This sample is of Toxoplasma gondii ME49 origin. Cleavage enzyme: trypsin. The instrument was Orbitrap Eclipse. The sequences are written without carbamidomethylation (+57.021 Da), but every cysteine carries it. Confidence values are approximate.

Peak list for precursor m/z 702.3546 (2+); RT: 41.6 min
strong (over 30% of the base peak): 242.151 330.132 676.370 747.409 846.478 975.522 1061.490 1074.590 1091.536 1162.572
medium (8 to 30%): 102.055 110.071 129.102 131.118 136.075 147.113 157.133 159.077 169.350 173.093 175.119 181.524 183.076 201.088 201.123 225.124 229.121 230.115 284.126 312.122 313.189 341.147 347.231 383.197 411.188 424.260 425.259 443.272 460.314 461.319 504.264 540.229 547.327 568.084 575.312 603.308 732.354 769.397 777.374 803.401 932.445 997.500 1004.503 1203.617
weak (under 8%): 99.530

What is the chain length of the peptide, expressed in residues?
13 residues long.

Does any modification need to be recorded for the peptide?
Nope.

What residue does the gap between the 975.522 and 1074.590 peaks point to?
A residue mass of 99.068, that of valine (V), matches the observed gap of 99.068.

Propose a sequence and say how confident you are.
- EAEVEVAETTAVR | 0.99

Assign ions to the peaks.
102.055 a1
173.093 a2
175.119 y1
183.076 b2-H2O
201.088 b2
229.121 internal-EV
312.122 b3-H2O
330.132 b3
411.188 b4-H2O
540.229 b5-H2O
547.327 y5
676.370 y6
747.409 y7
846.478 y8
975.522 y9
1074.590 y10

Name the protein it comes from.
SWI2/SNF2 Brahma-like putative (TGME49_320300, A0A125YUI6), residues 1338 to 1350.

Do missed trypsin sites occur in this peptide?
No missed sites.